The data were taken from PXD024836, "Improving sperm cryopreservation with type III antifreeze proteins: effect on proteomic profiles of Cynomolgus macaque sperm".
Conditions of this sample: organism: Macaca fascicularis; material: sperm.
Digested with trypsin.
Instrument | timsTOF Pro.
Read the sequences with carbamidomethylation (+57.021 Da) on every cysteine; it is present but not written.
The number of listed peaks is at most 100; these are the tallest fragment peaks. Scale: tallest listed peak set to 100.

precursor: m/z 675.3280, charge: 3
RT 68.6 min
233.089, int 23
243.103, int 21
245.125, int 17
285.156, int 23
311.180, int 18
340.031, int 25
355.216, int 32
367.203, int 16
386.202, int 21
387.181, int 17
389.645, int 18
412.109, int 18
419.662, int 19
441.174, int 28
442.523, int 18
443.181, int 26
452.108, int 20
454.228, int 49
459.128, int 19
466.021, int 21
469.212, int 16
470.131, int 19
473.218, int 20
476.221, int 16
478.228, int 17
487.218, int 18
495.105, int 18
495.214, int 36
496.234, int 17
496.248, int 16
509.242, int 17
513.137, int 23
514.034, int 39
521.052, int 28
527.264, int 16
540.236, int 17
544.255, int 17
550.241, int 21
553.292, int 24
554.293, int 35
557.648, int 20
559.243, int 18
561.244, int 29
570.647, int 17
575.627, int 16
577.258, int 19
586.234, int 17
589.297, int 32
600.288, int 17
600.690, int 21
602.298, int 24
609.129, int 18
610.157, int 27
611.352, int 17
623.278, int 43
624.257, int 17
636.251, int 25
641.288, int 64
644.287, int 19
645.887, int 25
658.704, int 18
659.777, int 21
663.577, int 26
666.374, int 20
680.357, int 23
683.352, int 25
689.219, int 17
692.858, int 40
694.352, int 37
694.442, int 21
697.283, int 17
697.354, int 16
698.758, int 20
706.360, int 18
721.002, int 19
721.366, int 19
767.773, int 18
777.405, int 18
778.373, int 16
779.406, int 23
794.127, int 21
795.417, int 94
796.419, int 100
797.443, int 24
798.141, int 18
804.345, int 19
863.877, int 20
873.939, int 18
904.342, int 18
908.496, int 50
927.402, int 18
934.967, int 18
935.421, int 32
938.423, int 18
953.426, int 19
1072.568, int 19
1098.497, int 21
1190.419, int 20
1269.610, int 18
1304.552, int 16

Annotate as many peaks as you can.
ion	m/z
y4+	454.228
y5+	553.292
y6+	666.374
y7+	795.417
y8+	908.496
y15++	873.939
b3+	441.174
b4+	540.236
b5+	641.288
b8+	953.426
y7-H2O+	777.405
y11-NH3+	1269.610
y12-H2O++	683.352
b5-H2O+	623.278
b5-NH3+	624.257
b8-H2O+	935.421
b9-H2O+	1098.497
internal NYVT	478.228

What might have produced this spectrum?
YNYVTPTNYLELVSGYK (0.99)

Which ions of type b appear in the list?
b3, b4, b5 and b8.

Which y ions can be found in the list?
y4, y5, y6, y7, y8 and y15.